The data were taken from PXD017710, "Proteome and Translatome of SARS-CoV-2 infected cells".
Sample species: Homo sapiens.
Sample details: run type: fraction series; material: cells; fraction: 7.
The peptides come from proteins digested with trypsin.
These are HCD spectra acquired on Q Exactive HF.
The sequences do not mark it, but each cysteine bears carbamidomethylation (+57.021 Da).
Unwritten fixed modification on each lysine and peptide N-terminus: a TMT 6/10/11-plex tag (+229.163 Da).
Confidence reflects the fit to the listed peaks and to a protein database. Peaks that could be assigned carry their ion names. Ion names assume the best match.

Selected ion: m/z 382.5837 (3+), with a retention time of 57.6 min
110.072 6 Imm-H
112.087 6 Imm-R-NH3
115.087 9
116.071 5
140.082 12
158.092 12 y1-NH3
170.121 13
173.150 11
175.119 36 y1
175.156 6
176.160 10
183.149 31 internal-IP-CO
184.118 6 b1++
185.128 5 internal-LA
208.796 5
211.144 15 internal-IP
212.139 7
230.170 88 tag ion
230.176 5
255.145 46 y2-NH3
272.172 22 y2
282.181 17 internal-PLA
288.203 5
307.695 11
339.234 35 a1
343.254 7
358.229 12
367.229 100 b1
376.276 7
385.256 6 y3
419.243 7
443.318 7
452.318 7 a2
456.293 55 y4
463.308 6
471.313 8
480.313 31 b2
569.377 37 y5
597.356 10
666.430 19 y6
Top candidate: HIPLALPR
Confidence: very strong
PTMs: only the fixed ones; Chemical formula: C51[13C]4H93N14[15N]O11; Calculated mass: 1144.7284 Da; Explained intensity: 78%; Protein: Ras GTPase-activating protein nGAP (RASAL2, Q9UJF2); Precursor neutral mass: 1144.729 Da; Order not fixed by the main ion series: none